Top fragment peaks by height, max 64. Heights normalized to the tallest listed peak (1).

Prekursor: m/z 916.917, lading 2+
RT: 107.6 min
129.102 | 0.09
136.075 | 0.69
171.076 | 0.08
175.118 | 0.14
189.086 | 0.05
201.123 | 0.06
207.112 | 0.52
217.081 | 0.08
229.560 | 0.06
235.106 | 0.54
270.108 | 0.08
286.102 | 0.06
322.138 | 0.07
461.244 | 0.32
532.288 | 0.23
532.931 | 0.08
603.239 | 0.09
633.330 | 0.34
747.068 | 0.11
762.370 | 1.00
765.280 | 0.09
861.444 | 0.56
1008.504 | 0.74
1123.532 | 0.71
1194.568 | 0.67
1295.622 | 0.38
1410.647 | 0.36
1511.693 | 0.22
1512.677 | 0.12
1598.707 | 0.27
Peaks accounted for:
- 175.12: y1 +R
- 461.24: y4 +TAN
- 532.29: y5 +A
- 633.33: y6 +T
- 762.37: y7 +E
- 861.44: y8 +V
- 1008.50: y9 +F
- 1123.53: y10 +D
- 1194.57: y11 +A
- 1295.62: y12 +T
- 1410.65: y13 +D
- 1511.69: y14 +T
- 1598.71: y15 +S
- 235.11: b2 +YA
- 322.14: b3 +S
- 207.11: a2
- 171.08: internal-ST-H2O
- 189.09: internal-ST
- 217.08: internal-TD
- 136.08: imm Y
Peptide: YASTDTADFVETATANR - firm
Chemical formula: C77H117N21O31; Theoretical neutral mass: 1831.8224 Da; Bonds covered: 13 of 16; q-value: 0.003; Measured neutral mass: 1831.819 Da; Termini: one end was not made by the enzyme

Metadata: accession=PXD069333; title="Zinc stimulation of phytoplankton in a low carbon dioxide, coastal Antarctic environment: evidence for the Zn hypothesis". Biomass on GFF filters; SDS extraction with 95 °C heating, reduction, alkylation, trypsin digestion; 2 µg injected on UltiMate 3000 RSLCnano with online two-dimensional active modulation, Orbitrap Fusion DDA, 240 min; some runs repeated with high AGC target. For digestion, trypsin was used. These spectra were measured on Orbitrap Fusion.